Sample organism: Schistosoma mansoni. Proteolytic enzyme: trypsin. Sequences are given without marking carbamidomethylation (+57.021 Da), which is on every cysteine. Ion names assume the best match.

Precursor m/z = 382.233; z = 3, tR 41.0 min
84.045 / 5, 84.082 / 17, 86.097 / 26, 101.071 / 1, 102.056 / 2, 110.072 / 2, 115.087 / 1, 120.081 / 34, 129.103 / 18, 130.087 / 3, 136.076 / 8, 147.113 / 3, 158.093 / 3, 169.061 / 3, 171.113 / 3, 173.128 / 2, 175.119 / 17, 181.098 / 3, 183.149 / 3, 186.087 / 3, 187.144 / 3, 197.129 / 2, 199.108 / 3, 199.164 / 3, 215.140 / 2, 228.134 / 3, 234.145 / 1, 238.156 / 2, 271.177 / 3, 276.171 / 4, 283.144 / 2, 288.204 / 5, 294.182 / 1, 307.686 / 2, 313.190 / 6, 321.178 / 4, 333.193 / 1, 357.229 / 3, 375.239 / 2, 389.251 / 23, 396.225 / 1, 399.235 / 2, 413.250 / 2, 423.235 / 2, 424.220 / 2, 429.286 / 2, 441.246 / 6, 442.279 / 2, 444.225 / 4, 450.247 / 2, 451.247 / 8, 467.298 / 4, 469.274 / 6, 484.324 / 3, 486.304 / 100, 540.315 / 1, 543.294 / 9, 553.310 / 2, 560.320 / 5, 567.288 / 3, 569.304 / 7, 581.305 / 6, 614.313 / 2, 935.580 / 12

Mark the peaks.
  84.045 imm. Q-NH3
  84.082 imm. K-NH3
  86.097 imm. L/I
  101.071 imm. Q
  120.081 imm. F
  158.093 y1-NH3
  171.113 int(PT-CO)
  175.119 y1
  181.098 int(PT-H2O)
  186.087 int(QG)
  187.144 int(TL-CO)
  197.129 int(VP)
  199.108 int(PT)
  215.140 int(TL)
  228.134 int(VQ)
  271.177 y2-NH3
  276.171 b2
  288.204 y2
  313.190 y6-NH3++
  357.229 b3-H2O
  375.239 b3
  389.251 y3
  413.250 int(KVQG)
  469.274 y4-NH3
  486.304 y4
  543.294 b5-NH3
  560.320 b5

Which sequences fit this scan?
* FKVQGVPTLR | near certain, 99%

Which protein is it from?
Sulfhydryl oxidase (A0A5K4FC78), residues 101 to 110.